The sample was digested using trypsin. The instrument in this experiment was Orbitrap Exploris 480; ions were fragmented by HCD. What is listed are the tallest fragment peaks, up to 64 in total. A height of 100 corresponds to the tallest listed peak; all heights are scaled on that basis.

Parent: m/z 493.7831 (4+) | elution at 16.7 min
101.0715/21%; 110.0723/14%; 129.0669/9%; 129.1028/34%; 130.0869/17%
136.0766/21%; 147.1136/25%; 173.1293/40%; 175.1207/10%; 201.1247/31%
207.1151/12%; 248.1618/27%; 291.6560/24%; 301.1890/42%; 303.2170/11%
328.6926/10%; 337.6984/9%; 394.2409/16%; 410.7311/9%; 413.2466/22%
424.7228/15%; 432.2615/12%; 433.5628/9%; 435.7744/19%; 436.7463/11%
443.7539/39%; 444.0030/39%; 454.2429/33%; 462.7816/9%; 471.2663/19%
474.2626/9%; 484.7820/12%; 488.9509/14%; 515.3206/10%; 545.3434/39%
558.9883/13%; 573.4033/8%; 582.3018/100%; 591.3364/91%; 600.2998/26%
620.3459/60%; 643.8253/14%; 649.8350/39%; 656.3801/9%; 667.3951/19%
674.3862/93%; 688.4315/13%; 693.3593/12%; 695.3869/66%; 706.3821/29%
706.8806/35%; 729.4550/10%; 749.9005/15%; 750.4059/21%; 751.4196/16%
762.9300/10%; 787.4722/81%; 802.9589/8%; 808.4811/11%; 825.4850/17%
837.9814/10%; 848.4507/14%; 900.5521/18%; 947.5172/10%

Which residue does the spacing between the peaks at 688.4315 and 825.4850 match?
The match is histidine (H): gap 137.0535, residue mass 137.0589.

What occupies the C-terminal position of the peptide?
Lysine [K].

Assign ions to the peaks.
110.0723 -> imm H; 129.1028 -> y1-H2O; 130.0869 -> y1-NH3; 147.1136 -> y1; 173.1293 -> a2; 201.1247 -> b2; 248.1618 -> y2; 413.2466 -> y7 2+; 443.7539 -> y16 4+; 444.0030 -> y16 4+ M+1; 462.7816 -> y8 2+; 558.9883 -> y15 3+; 573.4033 -> y5; 591.3364 -> y16 3+; 620.3459 -> y17 3+; 688.4315 -> y6; 749.9005 -> b14 2+; 750.4059 -> b14 2+ M+1; 825.4850 -> y7; 837.9814 -> y15 2+

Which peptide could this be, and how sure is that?
- ISPAGLRESHVHDVIITK (confidence 0.99)
Further peaks fit a co-eluting peptide: RAPEQIIELEKR, 3+, precursor 494.62. Ions: 175.1207 -> y1; 303.2170 -> y2; 432.2615 -> y3; 454.2429 -> b4; 545.3434 -> y4; 582.3018 -> b5; 674.3862 -> y5; 695.3869 -> b6; 787.4722 -> y6; 900.5521 -> y7